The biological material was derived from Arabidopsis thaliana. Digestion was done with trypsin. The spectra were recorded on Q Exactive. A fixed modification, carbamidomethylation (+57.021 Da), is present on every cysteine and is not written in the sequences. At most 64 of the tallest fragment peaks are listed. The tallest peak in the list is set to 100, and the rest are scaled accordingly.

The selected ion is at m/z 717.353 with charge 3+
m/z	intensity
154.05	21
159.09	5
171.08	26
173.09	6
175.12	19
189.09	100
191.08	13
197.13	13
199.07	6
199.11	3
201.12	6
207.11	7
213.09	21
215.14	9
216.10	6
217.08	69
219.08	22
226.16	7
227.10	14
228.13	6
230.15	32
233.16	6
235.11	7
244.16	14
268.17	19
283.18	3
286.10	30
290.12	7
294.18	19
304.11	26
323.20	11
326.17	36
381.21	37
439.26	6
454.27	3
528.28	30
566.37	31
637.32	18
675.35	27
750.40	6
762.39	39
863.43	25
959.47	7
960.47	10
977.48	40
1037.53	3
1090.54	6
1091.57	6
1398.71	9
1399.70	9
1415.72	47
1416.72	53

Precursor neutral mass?
Multiplying (m/z − 1.00728) by 3 gives a neutral mass of 2149.037 Da.

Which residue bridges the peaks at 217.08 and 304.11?
The interval measures 87.03 and matches serine (S), residue mass 87.03.

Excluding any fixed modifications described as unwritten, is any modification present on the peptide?
None.

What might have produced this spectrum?
#1 SESMATKPDLLNTSFFSFK, probability 99%

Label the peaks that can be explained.
y2+ at 294.18, y3+ at 381.21, y4+ at 528.28, y5+ at 675.35, y6+ at 762.39, y7+ at 863.43, y8+ at 977.48, y9+ at 1090.54, y12+ at 1415.72, b2+ at 217.08, b3+ at 304.11, y8-H2O+ at 959.47, y12-NH3+ at 1398.71, b2-H2O+ at 199.07, b3-H2O+ at 286.10, a2+ at 189.09, int AT at 173.09, int SM-CO at 191.08, int SF-CO at 207.11, int PD at 213.09, int NT at 216.10, int SM at 219.08, int KP at 226.16, int LN at 228.13, int TK at 230.15, int SF at 235.11, int SMA at 290.12, int PDL at 326.17, int PDLL at 439.26, int KPDL at 454.27, y12-NH3+ 13C at 1399.70, y12+ 13C at 1416.72